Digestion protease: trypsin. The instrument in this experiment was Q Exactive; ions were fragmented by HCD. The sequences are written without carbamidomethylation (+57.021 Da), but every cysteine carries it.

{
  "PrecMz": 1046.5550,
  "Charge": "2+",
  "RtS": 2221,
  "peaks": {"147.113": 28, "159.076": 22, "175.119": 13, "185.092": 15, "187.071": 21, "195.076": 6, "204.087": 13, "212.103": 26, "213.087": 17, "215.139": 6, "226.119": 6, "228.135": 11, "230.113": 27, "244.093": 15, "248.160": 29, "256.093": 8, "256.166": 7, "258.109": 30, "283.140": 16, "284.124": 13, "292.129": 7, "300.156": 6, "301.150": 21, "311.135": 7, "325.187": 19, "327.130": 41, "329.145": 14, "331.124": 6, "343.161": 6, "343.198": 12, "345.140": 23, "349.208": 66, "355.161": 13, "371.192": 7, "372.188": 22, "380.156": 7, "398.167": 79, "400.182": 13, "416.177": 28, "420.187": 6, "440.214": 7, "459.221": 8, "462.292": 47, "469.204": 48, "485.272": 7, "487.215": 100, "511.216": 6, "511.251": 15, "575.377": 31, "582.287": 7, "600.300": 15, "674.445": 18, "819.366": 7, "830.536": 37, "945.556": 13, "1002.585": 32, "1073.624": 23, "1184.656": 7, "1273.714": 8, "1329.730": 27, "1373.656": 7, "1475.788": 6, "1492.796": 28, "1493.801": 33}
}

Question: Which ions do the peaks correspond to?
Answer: y1 +K = 147.11 | y2 +T = 248.16 | y3 +T = 349.21 | y4 +I = 462.29 | y5 +L = 575.38 | y6 +V = 674.45 | y8 +GV = 830.54 | y14 = 1329.73 | y15 +Y = 1492.80 | b2 +DA = 187.07 | b3 +A = 258.11 | b4 +S = 345.14 | b5 +A = 416.18 | b6 +A = 487.22 | b7 +I = 600.30 | y12-NH3 = 1184.66 | y15-NH3 = 1475.79 | b4-H2O = 327.13 | b5-H2O = 398.17 | b6-H2O = 469.20 | b7-H2O = 582.29 | a2 = 159.08 | a3 = 230.11 | a6 = 459.22 | internal IT = 215.14 | internal AAI = 256.17 | internal YGA = 292.13 | internal AASA = 301.15 | internal GAEA = 329.15 | internal SAAI = 343.20 | y15 isotope = 1493.80

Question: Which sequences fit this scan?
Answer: DAASAAIYGAEAGNGVVLITTK
Posterior probability: 0.99